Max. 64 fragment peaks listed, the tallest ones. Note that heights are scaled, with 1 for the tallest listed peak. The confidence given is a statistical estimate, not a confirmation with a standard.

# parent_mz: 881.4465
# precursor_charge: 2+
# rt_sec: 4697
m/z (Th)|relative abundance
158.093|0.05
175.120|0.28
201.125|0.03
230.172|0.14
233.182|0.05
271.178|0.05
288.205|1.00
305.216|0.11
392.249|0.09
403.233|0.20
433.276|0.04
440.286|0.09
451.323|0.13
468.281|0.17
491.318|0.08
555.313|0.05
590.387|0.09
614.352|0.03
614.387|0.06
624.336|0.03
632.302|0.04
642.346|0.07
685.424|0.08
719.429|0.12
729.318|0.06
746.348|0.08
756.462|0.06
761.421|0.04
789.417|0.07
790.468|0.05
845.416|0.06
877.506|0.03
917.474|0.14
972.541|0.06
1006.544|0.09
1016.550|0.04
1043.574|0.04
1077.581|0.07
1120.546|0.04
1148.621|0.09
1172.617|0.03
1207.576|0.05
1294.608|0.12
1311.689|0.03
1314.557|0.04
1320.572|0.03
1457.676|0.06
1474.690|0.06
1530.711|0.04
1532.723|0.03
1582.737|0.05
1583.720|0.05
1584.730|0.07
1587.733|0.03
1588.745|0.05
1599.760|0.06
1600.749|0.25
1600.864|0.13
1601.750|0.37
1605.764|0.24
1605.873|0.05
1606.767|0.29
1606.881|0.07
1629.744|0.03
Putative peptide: (+304.21)-YSSFQVNGGDDIR, probability 99%
Theoretical neutral mass: 1760.8654 Da
Intensity explained: 46%
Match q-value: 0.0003
Taxon: Mus musculus
Explained peaks: 288.205 = y2; 175.120 = y1; 403.233 = y3; 468.281 = b1; 917.474 = b5; 1294.608 = y12; 305.216 = cleaved tag; 440.286 = a1; 746.348 = y7; 642.346 = b3; 789.417 = b4; 1474.690 = b11; 729.318 = y7-NH3; 845.416 = y8; 555.313 = b2; 1207.576 = y11; 271.178 = y2-NH3; 158.093 = y1-NH3; 1016.550 = b6; 1120.546 = y10; 761.421 = a4; 632.302 = y6; 624.336 = b3-H2O; 614.352 = a3

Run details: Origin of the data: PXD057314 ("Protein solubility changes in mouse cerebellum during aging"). Organism(s): Mus musculus. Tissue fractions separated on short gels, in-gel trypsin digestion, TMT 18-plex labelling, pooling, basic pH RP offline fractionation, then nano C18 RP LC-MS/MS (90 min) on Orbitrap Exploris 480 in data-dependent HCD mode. The sample: run type: fraction series; material: cerebellum; fraction: 64. The protease used was trypsin. How were the spectra acquired? On Orbitrap Exploris 480, using HCD.